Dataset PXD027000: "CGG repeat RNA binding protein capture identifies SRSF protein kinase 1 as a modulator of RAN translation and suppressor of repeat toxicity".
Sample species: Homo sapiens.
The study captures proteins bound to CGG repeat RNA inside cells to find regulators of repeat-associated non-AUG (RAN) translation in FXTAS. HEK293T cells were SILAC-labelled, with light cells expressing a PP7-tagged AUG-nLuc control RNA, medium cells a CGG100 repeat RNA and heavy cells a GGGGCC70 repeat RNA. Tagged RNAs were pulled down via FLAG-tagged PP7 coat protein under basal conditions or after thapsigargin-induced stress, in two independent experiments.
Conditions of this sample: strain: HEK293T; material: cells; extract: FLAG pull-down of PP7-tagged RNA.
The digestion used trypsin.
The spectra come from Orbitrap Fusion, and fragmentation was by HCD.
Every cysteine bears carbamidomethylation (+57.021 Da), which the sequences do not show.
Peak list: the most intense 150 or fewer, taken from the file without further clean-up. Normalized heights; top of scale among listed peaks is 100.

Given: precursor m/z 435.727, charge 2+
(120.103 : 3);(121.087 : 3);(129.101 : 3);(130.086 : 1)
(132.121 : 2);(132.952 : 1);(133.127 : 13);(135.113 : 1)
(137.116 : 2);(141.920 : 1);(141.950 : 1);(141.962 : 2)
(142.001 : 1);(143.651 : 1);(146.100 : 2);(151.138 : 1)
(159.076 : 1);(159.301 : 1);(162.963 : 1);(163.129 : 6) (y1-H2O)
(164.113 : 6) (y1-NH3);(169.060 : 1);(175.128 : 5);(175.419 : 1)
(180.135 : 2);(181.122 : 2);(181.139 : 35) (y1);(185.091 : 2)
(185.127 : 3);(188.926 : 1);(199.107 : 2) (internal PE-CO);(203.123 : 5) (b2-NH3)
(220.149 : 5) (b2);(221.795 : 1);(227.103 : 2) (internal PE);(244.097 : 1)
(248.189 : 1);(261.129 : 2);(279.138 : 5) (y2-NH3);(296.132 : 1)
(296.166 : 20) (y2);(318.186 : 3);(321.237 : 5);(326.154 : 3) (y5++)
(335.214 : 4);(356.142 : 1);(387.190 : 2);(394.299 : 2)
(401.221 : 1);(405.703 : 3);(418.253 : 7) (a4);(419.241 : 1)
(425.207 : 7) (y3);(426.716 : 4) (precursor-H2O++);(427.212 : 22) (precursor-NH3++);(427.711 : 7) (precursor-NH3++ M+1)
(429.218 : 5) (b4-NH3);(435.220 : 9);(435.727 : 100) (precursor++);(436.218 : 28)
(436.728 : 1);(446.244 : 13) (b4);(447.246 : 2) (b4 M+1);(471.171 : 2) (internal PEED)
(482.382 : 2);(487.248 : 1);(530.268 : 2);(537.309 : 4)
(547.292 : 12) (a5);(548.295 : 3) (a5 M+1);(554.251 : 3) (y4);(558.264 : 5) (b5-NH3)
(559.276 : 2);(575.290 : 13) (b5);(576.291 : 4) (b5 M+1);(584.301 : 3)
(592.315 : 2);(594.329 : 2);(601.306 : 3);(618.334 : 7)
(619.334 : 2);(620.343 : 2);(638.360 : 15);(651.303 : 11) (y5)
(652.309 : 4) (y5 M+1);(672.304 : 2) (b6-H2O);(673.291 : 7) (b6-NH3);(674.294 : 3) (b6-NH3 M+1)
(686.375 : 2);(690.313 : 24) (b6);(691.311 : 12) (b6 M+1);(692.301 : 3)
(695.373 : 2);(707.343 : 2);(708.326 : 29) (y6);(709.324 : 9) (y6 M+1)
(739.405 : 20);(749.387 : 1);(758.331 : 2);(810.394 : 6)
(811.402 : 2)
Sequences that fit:
1) R[Label:13C(6)]GPEEDR[Label:13C(6)]	99%
Protein: Eukaryotic translation initiation factor 3 subunit A (EIF3A, Q14152)
Order taken from the database: none